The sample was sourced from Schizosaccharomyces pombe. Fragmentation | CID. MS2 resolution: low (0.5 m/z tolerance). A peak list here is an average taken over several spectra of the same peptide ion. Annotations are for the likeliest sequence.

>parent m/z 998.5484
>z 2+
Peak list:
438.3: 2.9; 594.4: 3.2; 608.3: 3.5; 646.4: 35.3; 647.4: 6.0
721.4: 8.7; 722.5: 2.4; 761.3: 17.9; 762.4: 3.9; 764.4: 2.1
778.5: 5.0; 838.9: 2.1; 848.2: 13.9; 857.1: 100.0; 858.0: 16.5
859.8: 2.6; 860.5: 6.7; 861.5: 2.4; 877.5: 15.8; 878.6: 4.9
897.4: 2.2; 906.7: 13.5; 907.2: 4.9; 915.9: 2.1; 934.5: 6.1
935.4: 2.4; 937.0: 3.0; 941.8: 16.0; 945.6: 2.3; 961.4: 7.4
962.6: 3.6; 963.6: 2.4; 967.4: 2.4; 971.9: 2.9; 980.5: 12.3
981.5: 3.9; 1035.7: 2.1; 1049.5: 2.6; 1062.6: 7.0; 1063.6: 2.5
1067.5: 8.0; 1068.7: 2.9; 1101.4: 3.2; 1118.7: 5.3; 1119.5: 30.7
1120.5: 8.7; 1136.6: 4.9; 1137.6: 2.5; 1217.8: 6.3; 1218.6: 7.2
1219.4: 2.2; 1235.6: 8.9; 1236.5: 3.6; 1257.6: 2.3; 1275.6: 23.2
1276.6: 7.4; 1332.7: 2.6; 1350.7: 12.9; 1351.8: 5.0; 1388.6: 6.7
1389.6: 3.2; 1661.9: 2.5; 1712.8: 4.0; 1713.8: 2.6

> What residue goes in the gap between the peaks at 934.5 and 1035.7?
Here the gap is 101.2, a match for threonine (T) with its residue mass of 101.0.

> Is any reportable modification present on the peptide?
Yep: carbamidomethylation on C19.

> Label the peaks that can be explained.
b5 438.3
b7 608.3
y5 646.4
y5 13C 647.4
b8 721.4
b8 13C 722.5
y6 761.3
y6 13C 762.4
b9 778.5
y17^2 857.1
b10 877.5
b10 13C 878.6
y18^2 906.7
b11 934.5
b11 13C 935.4
y19^2 941.8
y8 961.4
y8 13C 962.6
b12 1035.7
y9 1062.6
y9 13C 1063.6
y10-H2O 1101.4
b13-H2O 1118.7
y10 1119.5
y10 13C 1120.5
b13 1136.6
b13 13C 1137.6
b14-H2O 1217.8
y11 1218.6
y11 13C 1219.4
b14 1235.6
b14 13C 1236.5
y12-H2O 1257.6
y12 1275.6
y12 13C 1276.6
b15-H2O 1332.7
b15 1350.7
b15 13C 1351.8
y13 1388.6
y13 13C 1389.6
b18 1661.9
y17 1712.8
y17 13C 1713.8

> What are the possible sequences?
#1 IAVPGGLIGVGTTVDPTLC(cam)R [0.99]

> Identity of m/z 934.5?
At m/z 934.5 the ion is b11, which denotes the first 11 residues (IAVPGGLIGVG), charge 1+.

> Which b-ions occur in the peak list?
b5, b7, b8, b9, b10, b11, b12, b13, b14, b15 and b18.

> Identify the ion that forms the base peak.
m/z: 857.1 | Ion: y17^2 | Description: the last 17 residues (PGGLIGVGTTVDPTLCR), charge 2+